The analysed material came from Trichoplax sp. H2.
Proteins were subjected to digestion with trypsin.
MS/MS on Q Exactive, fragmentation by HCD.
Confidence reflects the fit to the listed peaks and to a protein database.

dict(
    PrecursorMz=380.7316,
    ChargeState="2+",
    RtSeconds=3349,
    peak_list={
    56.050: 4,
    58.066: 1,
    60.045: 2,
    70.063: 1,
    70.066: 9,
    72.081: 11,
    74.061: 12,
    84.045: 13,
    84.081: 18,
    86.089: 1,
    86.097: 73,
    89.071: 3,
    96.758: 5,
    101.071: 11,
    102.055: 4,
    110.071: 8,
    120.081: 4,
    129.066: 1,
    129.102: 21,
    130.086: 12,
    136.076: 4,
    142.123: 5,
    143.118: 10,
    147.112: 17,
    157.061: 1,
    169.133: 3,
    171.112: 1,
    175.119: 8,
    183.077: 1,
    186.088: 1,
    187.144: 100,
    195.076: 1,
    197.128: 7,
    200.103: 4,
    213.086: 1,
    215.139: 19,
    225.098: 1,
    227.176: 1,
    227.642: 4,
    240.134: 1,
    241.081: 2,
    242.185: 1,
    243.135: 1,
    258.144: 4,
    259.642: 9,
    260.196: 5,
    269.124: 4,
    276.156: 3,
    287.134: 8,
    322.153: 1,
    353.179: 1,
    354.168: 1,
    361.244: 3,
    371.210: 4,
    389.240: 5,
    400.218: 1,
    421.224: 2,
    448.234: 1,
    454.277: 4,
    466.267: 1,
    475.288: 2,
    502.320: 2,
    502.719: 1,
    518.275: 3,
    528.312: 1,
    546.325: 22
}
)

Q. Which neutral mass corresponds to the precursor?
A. 759.449 Da, the result of (m/z minus 1.00728) times 2.

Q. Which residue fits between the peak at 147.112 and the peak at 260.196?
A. Subtraction gives 113.084, which matches the residue mass of leucine or isoleucine (L/I) (113.084).

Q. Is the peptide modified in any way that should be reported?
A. None to report.

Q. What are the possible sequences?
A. TIANTLK (95%)

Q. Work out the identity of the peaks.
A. a1 74.061 | imm(K-NH3) 84.081 | imm(L/I) 86.097 | y1-H2O 129.102 | y1-NH3 130.086 | y1 147.112 | int AN 186.088 | a2 187.144 | b2-H2O 197.128 | b2 215.139 | y2-H2O 242.185 | y2 260.196 | int ANT-H2O 269.124 | int ANT 287.134 | y3 361.244 | b4 400.218 | y4 475.288 | y5-H2O 528.312 | y5 546.325

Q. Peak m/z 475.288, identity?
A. The peak at m/z 475.288 comes from y4, that is, the last 4 residues (NTLK), charge 1+.